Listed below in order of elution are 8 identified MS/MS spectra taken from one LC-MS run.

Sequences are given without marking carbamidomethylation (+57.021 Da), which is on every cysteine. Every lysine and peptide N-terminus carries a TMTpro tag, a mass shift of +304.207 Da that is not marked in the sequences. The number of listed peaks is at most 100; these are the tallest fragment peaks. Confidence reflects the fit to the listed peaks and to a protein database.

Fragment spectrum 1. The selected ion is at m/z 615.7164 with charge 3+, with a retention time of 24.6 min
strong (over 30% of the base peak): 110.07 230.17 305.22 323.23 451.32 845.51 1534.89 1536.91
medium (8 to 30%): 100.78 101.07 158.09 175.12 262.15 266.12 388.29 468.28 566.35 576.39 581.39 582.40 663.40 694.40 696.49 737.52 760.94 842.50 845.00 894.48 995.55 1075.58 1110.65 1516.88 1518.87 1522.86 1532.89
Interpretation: KLTAENEK 0.90
Precursor mass error: +4.6 ppm
What each peak is: 305.22 -> intact tag, 451.32 -> y1, 694.40 -> y3, 737.52 -> b1, 894.48 -> y5, 995.55 -> y6

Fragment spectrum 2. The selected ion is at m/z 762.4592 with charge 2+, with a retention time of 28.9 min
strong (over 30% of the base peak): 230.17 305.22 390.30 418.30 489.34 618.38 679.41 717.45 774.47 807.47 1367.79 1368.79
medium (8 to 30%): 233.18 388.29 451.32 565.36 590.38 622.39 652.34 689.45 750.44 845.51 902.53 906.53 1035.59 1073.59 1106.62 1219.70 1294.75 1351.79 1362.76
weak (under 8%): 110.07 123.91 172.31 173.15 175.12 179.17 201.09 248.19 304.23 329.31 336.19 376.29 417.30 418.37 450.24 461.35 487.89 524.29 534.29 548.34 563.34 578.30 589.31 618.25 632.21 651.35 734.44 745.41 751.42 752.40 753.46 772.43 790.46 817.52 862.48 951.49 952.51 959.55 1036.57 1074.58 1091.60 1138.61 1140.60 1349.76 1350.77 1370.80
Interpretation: IAEVGAGGNK 0.99
Precursor mass error: +4.9 ppm
What each peak is: 201.09 -> internal AE, 305.22 -> intact tag, 390.30 -> a1, 418.30 -> b1, 451.32 -> y1, 489.34 -> b2, 548.34 -> y2-NH3, 565.36 -> y2, 590.38 -> a3, 618.38 -> b3, 622.39 -> y3, 679.41 -> y4, 689.45 -> a4, 717.45 -> b4, 750.44 -> y5, 753.46 -> precursor-H2O^2+, 774.47 -> b5, 807.47 -> y6, 817.52 -> a6, 845.51 -> b6, 902.53 -> b7, 906.53 -> y7, 959.55 -> b8, 1035.59 -> y8, 1073.59 -> b9, 1106.62 -> y9

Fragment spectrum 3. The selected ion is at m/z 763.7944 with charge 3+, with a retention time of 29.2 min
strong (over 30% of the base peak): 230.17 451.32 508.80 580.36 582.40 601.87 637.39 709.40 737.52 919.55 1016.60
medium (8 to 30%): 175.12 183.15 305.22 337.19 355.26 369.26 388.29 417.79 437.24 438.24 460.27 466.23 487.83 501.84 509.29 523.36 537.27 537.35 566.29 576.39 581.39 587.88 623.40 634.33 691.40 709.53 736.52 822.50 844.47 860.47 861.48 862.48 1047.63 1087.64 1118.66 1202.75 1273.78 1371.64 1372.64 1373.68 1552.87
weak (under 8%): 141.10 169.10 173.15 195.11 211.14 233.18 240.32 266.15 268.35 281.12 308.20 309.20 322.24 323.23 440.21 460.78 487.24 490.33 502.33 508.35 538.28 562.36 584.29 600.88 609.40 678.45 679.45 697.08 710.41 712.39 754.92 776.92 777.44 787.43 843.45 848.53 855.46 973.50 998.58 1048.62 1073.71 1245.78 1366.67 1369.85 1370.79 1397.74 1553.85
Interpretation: KPPAAEAPPLEEK 0.99
Precursor mass error: +2.3 ppm
What each peak is: 141.10 -> internal PA-CO, 169.10 -> internal PA, 183.15 -> internal PL-CO, 195.11 -> internal PP, 211.14 -> internal PL, 266.15 -> internal PPA, 305.22 -> intact tag, 308.20 -> internal PPL, 337.19 -> internal PPAA, 369.26 -> b1^2+, 417.79 -> b2^2+, 437.24 -> internal PPLE, 451.32 -> y1, 460.27 -> y5^2+, 466.23 -> internal PPAAE, 501.84 -> b4^2+, 508.80 -> y6^2+, 537.27 -> internal PPAAEA, 537.35 -> b5^2+, 562.36 -> y2-H2O, 580.36 -> y2, 601.87 -> b6^2+, 637.39 -> b7^2+, 691.40 -> y3-H2O, 709.53 -> a1, 737.52 -> b1, 776.92 -> y12^2+, 822.50 -> y4, 919.55 -> y5, 998.58 -> y6-H2O, 1016.60 -> y6, 1073.71 -> b5, 1087.64 -> y7, 1202.75 -> b6, 1245.78 -> a7, 1273.78 -> b7, 1552.87 -> y12

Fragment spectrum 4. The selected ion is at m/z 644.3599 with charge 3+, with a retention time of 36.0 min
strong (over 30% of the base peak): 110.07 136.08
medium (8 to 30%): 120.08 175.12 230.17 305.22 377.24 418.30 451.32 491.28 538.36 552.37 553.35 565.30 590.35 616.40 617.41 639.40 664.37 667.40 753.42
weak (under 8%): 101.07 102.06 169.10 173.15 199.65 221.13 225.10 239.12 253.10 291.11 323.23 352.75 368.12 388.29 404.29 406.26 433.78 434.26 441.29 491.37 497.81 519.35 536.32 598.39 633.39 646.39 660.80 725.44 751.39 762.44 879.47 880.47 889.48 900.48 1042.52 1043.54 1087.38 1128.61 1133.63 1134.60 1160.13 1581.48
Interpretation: EMVSQYLHTSK 0.99
Precursor mass error: +5.1 ppm
What each peak is: 101.07 -> Imm-Q, 102.06 -> Imm-E, 110.07 -> Imm-H, 136.08 -> Imm-Y, 305.22 -> intact tag, 406.26 -> a1, 434.26 -> b1, 451.32 -> y1, 538.36 -> y2, 565.30 -> b2, 639.40 -> y3, 664.37 -> b3, 751.39 -> b4, 879.47 -> b5, 1042.52 -> b6

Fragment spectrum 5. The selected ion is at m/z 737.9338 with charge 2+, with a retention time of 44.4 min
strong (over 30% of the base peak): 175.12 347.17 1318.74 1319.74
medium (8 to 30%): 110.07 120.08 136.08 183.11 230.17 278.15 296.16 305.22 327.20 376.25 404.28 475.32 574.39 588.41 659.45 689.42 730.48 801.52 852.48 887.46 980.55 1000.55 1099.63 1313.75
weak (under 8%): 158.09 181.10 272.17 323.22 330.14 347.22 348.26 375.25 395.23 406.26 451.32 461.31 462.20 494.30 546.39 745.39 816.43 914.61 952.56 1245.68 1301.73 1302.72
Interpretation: AVLAAAIVDGDR 0.99
Precursor mass error: +3.7 ppm
What each peak is: 158.09 -> y1-NH3, 175.12 -> y1, 305.22 -> intact tag, 327.20 -> internal LAAA, 330.14 -> y3-NH3, 347.17 -> y3, 348.26 -> a1, 376.25 -> b1, 462.20 -> y4, 475.32 -> b2, 588.41 -> b3, 659.45 -> b4, 730.48 -> b5, 745.39 -> y7, 801.52 -> b6, 816.43 -> y8, 887.46 -> y9, 914.61 -> b7, 1000.55 -> y10, 1099.63 -> y11

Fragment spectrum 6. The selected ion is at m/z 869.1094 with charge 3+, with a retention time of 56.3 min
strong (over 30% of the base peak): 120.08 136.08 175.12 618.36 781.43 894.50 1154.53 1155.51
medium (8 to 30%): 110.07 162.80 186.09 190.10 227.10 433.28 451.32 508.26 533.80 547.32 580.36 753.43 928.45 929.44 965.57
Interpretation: QNAYIATQGSLPETFGDFWR 0.90
Precursor mass error: +5.0 ppm
What each peak is: 120.08 -> Imm-F, 136.08 -> Imm-Y, 175.12 -> y1, 186.09 -> internal NA, 433.28 -> b1, 508.26 -> y3, 547.32 -> b2, 618.36 -> b3, 753.43 -> a4, 781.43 -> b4, 894.50 -> b5, 928.45 -> y7, 965.57 -> b6, 1154.53 -> y9

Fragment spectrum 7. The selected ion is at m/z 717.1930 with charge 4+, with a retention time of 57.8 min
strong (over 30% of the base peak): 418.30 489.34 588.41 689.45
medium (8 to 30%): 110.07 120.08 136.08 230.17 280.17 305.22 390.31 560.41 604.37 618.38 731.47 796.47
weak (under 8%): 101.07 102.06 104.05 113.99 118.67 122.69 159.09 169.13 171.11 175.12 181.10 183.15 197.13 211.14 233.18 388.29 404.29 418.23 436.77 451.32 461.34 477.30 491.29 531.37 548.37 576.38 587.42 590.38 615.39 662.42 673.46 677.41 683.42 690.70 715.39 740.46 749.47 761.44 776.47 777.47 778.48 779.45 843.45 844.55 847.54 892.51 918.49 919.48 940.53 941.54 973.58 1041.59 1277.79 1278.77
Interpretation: IAELLETVTLIHKPVSLQPR 0.90
Precursor mass error: +2.8 ppm
What each peak is: 101.07 -> Imm-Q, 102.06 -> Imm-E, 110.07 -> Imm-H, 175.12 -> y1, 305.22 -> intact tag, 390.31 -> a1, 418.30 -> b1, 461.34 -> a2, 489.34 -> b2, 590.38 -> a3, 618.38 -> b3, 683.42 -> y9^2+, 731.47 -> b4, 779.45 -> y7-NH3, 796.47 -> y7, 844.55 -> b5, 973.58 -> b6

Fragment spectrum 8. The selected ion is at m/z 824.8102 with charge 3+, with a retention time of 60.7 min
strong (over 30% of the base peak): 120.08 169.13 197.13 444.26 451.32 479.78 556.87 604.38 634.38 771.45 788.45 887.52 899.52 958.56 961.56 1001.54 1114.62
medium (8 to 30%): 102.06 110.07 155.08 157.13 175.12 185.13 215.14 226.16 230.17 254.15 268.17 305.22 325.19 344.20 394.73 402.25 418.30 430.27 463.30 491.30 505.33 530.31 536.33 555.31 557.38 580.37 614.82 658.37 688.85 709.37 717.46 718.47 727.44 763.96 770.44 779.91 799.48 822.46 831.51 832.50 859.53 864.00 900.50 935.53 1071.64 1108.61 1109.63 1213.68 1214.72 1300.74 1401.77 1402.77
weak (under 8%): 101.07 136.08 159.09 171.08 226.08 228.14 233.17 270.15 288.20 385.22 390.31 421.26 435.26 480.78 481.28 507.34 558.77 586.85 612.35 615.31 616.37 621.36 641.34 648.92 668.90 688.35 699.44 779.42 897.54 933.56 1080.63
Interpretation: ISEPGVALTSVLTELQQNLR 0.99
Precursor mass error: +6.8 ppm
What each peak is: 101.07 -> Imm-Q, 102.06 -> Imm-E, 175.12 -> y1, 228.14 -> internal GVA, 254.15 -> internal PGV, 288.20 -> y2, 305.22 -> intact tag, 325.19 -> internal PGVA, 385.22 -> y3-NH3, 390.31 -> a1, 402.25 -> y3, 418.30 -> b1, 505.33 -> b2, 530.31 -> y4, 616.37 -> b3-H2O, 634.38 -> b3, 641.34 -> y5-NH3, 658.37 -> y5, 770.44 -> b5-H2O, 771.45 -> y6, 788.45 -> b5, 887.52 -> b6, 958.56 -> b7, 1001.54 -> y8, 1071.64 -> b8, 1114.62 -> y9, 1213.68 -> y10, 1300.74 -> y11, 1401.77 -> y12, 1402.77 -> y12 iso1

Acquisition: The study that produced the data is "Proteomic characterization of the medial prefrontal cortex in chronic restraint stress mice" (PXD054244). Organism of origin: Mus musculus. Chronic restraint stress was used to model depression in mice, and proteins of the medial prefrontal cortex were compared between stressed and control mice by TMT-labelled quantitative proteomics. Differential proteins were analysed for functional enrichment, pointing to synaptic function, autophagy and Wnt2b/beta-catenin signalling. The sample: material: medial prefrontal cortex. Digestion enzyme: trypsin. The mass spectrometer used for acquisition was Orbitrap Fusion Lumos.